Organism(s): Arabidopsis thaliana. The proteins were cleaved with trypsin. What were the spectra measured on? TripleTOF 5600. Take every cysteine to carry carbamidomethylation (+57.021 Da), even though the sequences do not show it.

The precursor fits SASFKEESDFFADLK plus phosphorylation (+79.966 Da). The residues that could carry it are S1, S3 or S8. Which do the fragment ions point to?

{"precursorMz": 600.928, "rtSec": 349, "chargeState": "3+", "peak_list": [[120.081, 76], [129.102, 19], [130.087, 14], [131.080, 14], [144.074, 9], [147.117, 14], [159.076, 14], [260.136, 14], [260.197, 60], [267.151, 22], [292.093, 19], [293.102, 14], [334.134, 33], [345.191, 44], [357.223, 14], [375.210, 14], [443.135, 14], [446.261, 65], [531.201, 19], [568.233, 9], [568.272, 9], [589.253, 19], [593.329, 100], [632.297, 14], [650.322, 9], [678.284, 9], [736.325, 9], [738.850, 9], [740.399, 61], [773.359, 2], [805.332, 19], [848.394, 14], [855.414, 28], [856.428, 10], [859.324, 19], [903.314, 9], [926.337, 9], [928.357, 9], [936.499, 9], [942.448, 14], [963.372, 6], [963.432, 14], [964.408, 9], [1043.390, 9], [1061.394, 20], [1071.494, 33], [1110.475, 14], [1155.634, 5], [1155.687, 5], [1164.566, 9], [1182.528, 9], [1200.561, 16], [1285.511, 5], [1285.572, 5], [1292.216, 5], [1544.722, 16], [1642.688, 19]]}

The modification resides on S3; written in full, SAS[+79.9663]FKEESDFFADLK. The signal assigned to b2 at 159.076 and y13 at 1642.688 is compatible with S3 and not with S1. Agreement with b7 at 859.324, y9 at 1071.494 and y10 at 1200.561 is found for S3 but not for S8.

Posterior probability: 90%
Other possibilities: S[+79.9663]ASFKEESDFFADLK 10%
Annotation (first sequence): 120.081 [immonium F], 129.102 [y1-H2O], 130.087 [y1-NH3], 131.080 [a2], 159.076 [b2], 260.197 [y2], 446.261 [y4], 531.201 [b9^2], 568.272 [precursor-H3PO4^3], 593.329 [y5], 632.297 [b6-H3PO4], 740.399 [y6], 848.394 [b8-H3PO4], 855.414 [y7], 859.324 [b7], 928.357 [b8-H2O], 942.448 [y8], 1043.390 [b9-H2O], 1061.394 [b9], 1071.494 [y9], 1110.475 [b10-H3PO4], 1182.528 [y10-H2O], 1200.561 [y10], 1544.722 [y13-H3PO4], 1642.688 [y13]